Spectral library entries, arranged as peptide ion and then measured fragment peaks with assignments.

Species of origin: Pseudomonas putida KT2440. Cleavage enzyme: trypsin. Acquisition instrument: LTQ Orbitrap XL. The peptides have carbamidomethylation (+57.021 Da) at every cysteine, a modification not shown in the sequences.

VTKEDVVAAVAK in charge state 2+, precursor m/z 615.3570
129.102	1.000 y1-H2O
130.086	0.026 y1-NH3
147.113	0.148 y1
173.128	0.221 a2
201.123	0.149 b2
218.150	0.293 y2
230.149	0.211 int(TK)
317.216	0.027 y3
458.260	0.058 b4
459.294	0.025 y5
506.786	0.049 b10²⁺
515.300	0.663 y10²⁺
558.363	0.095 y6
565.823	0.404 y11²⁺
606.348	0.024 prec-H2O²⁺
772.453	0.214 y8
901.497	0.493 y9
913.496	0.082 b9
1029.588	0.172 y10
Confidence: secure, 99%